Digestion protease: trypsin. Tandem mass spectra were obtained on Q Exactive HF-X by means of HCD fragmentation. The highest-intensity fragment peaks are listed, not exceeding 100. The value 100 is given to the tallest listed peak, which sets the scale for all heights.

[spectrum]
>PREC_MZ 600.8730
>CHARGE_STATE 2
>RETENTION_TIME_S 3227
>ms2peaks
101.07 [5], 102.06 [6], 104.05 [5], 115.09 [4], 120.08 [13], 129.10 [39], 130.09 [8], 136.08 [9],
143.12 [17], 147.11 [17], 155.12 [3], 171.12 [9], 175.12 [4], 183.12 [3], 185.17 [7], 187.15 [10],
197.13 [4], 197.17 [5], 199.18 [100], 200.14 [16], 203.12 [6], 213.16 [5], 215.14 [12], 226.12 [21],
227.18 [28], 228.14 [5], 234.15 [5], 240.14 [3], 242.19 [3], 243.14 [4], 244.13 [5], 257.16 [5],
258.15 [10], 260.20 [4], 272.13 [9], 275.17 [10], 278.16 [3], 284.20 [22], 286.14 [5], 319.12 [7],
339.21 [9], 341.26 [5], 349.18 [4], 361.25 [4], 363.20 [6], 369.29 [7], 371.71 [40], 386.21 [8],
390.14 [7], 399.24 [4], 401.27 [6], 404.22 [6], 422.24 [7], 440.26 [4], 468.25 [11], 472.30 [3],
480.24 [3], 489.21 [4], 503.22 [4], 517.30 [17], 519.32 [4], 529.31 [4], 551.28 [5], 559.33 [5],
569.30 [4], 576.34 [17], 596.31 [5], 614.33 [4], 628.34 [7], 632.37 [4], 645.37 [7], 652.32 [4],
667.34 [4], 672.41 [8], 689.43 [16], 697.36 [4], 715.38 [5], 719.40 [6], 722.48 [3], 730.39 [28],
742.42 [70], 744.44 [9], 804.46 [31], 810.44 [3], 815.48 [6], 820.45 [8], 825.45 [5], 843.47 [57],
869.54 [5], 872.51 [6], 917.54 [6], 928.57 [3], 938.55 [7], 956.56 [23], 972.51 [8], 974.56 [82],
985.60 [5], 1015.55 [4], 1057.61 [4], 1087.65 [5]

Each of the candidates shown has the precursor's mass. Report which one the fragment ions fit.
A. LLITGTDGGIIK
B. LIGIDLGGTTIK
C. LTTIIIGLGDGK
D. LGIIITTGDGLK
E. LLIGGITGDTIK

B - LIGIDLGGTTIK.

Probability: 99%
Peaks accounted for:
147.11 → y1
260.20 → y2
361.25 → y3
519.32 → y5
576.34 → y6
689.43 → y7
804.46 → y8
917.54 → y9
974.56 → y10
1087.65 → y11
227.18 → b2
284.20 → b3
129.10 → y1-H2O
130.09 → y1-NH3
956.56 → y10-H2O
199.18 → a2
228.14 → int. LGG
286.14 → int. GID
Likely co-fragmented peptide: KLVMEELLTPQLEQK [z=3] - b2 242.19, y2 275.17, b3 341.26, y3 404.22, b4 472.30, y4 517.30, y5 645.37, b6 730.39, y6 742.42, b7 843.47, b9 1057.61